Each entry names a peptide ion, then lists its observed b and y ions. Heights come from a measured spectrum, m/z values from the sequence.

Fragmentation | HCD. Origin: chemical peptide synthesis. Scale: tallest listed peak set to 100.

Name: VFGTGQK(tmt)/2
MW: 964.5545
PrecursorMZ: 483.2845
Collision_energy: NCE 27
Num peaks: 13
247.144 40 b2
304.166 17 b3
331.705 7 y4++
360.216 13 y5++
376.276 81 y1
405.213 8 b4
433.750 39 y6++
504.334 20 y2
561.356 61 y3
590.293 3 b6
662.403 21 y4
719.425 100 y5
866.493 4 y6

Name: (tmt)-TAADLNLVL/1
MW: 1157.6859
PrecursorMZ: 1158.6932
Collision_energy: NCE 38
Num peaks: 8
331.218 21 b1
402.255 24 b2
473.292 16 b3
588.319 100 b4
701.403 21 b5
815.446 46 b6
928.530 10 b7
1027.599 2 b8

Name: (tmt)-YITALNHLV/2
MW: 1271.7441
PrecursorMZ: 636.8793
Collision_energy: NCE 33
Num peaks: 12
231.170 5 y2
368.229 11 y3
393.234 4 b1
482.272 3 y4
506.318 8 b2
521.798 100 b7++
578.340 30 b8++
607.365 6 b3
678.402 25 b4
791.486 29 b5
905.529 100 b6
1042.588 4 b7

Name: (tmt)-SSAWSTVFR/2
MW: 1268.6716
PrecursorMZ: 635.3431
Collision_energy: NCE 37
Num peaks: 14
175.119 100 y1
317.202 14 b1
322.187 9 y2
404.234 14 b2
421.256 8 y3
475.271 40 b3
609.336 11 y5
661.351 31 b4
748.383 36 b5
795.415 9 y6
849.430 54 b6
866.452 16 y7
948.499 21 b7
953.484 23 y8

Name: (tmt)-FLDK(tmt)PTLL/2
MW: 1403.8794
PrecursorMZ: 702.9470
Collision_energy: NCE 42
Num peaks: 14
245.186 5 y2
346.234 1 y3
377.239 60 b1
443.286 8 y4
481.807 24 b4++
490.323 22 b2
530.334 7 b5++
580.858 17 b6++
605.350 100 b3
637.400 4 b7++
800.544 24 y5
915.571 5 y6
962.608 2 b4
1028.655 4 y7

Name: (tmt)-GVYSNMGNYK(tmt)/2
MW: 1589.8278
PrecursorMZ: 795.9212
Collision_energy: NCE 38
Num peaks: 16
287.192 40 b1
376.276 100 y1
386.260 54 b2
539.339 32 y2
549.323 24 b3
636.355 22 b4
653.382 18 y3
710.403 34 y4
750.398 28 b5
841.444 14 y5
881.439 11 b6
938.460 10 b7
955.487 12 y6
1042.519 13 y7
1052.503 15 b8
1205.582 19 y8

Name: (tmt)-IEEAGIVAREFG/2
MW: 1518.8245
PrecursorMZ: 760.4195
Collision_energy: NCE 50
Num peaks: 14
223.108 10 y2
343.254 44 b1
472.297 37 b2
508.251 6 y4
579.289 7 y5
601.339 50 b3
672.377 35 b4
678.357 3 y6
729.398 100 b5
842.482 13 b6
848.462 2 y8
919.500 5 y9
941.551 2 b7
1048.542 2 y10

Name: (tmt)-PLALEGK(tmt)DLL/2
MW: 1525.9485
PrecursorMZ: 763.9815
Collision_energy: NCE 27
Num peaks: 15
245.186 2 y2
440.307 16 b2
511.344 19 b3
584.379 10 b7++
624.428 12 b4
641.892 100 b8++
698.434 50 b9++
717.471 2 y4
753.471 22 b5
774.492 22 y5
810.492 2 b6
903.535 9 y6
1016.619 11 y7
1087.656 9 y8
1200.740 2 y9

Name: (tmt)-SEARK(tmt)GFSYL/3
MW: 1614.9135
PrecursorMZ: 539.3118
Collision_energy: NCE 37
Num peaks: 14
132.102 18 y1
295.165 25 y2
317.202 14 b1
337.195 10 b4++
446.245 70 b2
472.276 4 y6++
517.282 10 b3
544.335 1 b6++
585.845 100 y8++
617.869 2 b7++
650.367 15 y9++
661.385 6 b8++
742.917 2 b9++
943.545 5 y6

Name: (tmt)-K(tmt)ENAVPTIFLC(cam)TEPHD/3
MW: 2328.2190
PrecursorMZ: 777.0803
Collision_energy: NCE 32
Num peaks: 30
271.104 29 y2
294.218 2 b1++
358.739 6 b2++
368.156 88 y3
415.760 17 b3++
451.279 72 b4++
497.199 3 y4
500.813 100 b5++
549.340 4 b6++
587.428 5 b1
598.247 5 y5
599.863 29 b7++
656.405 42 b8++
665.311 2 y11++
729.940 44 b9++
758.277 7 y6
786.482 16 b10++
830.514 3 b3
866.497 3 b11++
871.361 5 y7
901.551 14 b4
917.021 1 b12++
981.542 3 b13++
1000.619 30 b5
1018.430 6 y8
1131.514 2 y9
1198.720 3 b7
1232.562 2 y10
1311.804 3 b8
1329.614 8 y11

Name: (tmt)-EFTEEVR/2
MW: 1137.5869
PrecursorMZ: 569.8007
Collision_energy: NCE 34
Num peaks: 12
175.119 37 y1
274.187 100 y2
359.213 16 b1
403.230 12 y3
506.281 9 b2
532.273 2 y4
607.329 12 b3
633.320 4 y5
736.371 39 b4
780.389 17 y6
865.414 92 b5
964.482 14 b6

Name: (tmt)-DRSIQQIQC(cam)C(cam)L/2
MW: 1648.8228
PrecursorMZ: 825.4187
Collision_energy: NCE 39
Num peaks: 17
132.102 3 y1
292.133 34 y2
345.197 62 b1
415.240 30 b5++
452.163 11 y3
479.269 100 b6++
501.298 10 b2
535.811 24 b7++
588.330 7 b3
599.841 37 b8++
679.856 7 b9++
701.414 8 b4
829.473 29 b5
957.531 35 b6
1070.616 10 b7
1198.674 10 b8
1305.640 3 y10